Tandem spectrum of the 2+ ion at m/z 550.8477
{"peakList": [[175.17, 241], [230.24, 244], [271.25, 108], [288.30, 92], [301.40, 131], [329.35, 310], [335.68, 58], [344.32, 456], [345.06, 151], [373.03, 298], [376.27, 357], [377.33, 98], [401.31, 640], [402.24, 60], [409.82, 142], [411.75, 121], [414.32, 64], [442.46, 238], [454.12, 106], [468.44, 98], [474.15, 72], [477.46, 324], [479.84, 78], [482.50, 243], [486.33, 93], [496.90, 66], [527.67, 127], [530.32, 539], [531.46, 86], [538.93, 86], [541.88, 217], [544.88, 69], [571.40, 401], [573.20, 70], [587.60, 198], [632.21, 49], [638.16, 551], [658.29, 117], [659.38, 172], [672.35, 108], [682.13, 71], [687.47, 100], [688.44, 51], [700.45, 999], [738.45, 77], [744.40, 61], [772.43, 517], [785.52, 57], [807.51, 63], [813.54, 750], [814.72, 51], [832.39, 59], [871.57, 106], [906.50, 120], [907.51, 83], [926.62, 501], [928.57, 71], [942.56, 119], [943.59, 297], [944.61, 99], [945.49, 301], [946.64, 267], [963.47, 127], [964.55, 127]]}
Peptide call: (+229.16)-VIEEILR - 50%; or (+229.16)-VLEELLR - 50%
Neutral mass: 1099.681 Da
Peak assignments (first sequence):
m/z 175.17: y1
m/z 288.30: y2
m/z 401.31: y3
m/z 530.32: y4
m/z 659.38: y5
m/z 772.43: y6
m/z 329.35: b1
m/z 442.46: b2
m/z 571.40: b3
m/z 700.45: b4
m/z 813.54: b5
m/z 926.62: b6
m/z 271.25: y2-NH3
m/z 301.40: a1
m/z 414.32: a2
m/z 785.52: a5
m/z 541.88: precursor-H2O++
m/z 402.24: y3 isotope
m/z 531.46: y4 isotope
m/z 814.72: b5 isotope

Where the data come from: Sample origin: Paratrimastix pyriformis. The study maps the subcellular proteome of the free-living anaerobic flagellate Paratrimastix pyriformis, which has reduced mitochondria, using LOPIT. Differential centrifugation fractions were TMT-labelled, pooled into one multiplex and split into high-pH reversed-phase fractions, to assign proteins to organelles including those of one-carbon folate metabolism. The sample: material: cells; tmt channels: differential centrifugation subcellular fractions (LOPIT). The peptides result from digestion with trypsin. For these measurements the instrument was Orbitrap Fusion and fragmentation was done by CID. MS2 resolution: low (0.5 m/z tolerance).